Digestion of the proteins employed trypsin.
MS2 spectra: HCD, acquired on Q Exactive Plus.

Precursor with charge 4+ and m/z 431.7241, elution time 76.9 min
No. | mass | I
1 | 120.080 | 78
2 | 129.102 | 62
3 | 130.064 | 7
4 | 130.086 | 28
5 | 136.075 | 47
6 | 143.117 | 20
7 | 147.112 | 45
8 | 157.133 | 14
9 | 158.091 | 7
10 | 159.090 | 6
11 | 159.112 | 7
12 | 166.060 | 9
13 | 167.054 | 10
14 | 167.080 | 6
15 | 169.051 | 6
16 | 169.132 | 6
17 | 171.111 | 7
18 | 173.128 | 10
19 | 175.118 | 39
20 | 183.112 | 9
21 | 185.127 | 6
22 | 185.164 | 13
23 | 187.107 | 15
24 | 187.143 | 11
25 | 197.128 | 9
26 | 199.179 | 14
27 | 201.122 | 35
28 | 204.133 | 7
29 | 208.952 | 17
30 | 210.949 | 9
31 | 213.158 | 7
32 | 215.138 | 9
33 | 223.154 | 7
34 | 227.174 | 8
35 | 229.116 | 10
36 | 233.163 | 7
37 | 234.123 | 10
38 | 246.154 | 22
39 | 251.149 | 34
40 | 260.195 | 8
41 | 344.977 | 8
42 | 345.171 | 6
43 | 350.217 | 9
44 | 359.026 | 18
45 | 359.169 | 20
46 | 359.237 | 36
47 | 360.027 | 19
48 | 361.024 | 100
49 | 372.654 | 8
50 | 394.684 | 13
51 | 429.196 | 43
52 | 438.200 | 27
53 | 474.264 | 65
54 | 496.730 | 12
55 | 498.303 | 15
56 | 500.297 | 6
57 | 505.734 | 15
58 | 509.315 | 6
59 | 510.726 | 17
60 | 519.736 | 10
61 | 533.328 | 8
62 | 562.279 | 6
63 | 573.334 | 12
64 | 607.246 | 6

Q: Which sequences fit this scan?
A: LHVDDHASYIVDLAR, probability 99%

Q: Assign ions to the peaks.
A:
ion	m/z
y1	175.12
y2	246.15
y3	359.24
y4	474.26
y5	573.33
b2	251.15
b3	350.22
b6²⁺	359.17
b7²⁺	394.68
b8²⁺	438.20
b9²⁺	519.74
y1-NH3	158.09
b8-H2O²⁺	429.20
b9-H2O²⁺	510.73
a2	223.15
Y immonium	136.08

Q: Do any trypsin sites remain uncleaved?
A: Zero missed sites.